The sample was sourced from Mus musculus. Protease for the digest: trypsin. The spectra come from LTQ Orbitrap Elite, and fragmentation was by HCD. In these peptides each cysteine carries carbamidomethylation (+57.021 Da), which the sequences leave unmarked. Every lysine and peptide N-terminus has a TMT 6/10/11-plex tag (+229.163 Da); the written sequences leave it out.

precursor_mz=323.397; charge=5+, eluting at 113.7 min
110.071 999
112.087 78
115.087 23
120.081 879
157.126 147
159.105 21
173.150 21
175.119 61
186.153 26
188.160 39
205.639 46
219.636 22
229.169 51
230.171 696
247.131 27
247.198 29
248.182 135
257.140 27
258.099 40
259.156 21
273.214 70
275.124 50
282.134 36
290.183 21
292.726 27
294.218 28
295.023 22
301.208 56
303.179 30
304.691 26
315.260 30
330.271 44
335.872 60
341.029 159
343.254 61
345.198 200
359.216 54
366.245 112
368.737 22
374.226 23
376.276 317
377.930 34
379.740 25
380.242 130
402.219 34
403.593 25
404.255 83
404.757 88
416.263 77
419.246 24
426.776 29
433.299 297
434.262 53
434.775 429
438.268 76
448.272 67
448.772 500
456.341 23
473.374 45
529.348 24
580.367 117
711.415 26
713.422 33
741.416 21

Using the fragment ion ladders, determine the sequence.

The precursor is at m/z 323.397, its charge is 5+, and its neutral mass is 1611.949 Da.

y ladder from the C-terminus, baseline water + proton = 19.018:
y1 376.276: +357.258 = K(+229.16)
y2 433.299: +57.023 = G
y3 580.367: +147.068 = F
The last y ion falls 1032.59 short of MH+, which corresponds to an unread stretch

b series | from N-terminus | start H+ (1.007):
b1 345.198: +344.191 = D with the terminal +229.16
b2 402.219: +57.021 = G

From b 402.219, y 580.367 and the neutral mass: 631.38 = an unread stretch

Putting the steps together: DG[631.38]FGK. This is not a full sequence.

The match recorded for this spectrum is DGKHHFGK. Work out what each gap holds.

631.38 = K[+229.1629]HH (calculated 631.376)
Whole peptide: calculated 1611.945 Da, measured 1611.949.

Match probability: 99%
Fragment assignments:
110.071,imm(H)
120.081,imm(F)
230.171,intact tag
247.131,int HH-CO
275.124,int HH
345.198,b1
359.216,y4^2
374.226,a2
376.276,y1
380.242,b3^2
402.219,b2
433.299,y2
448.772,b4^2
580.367,y3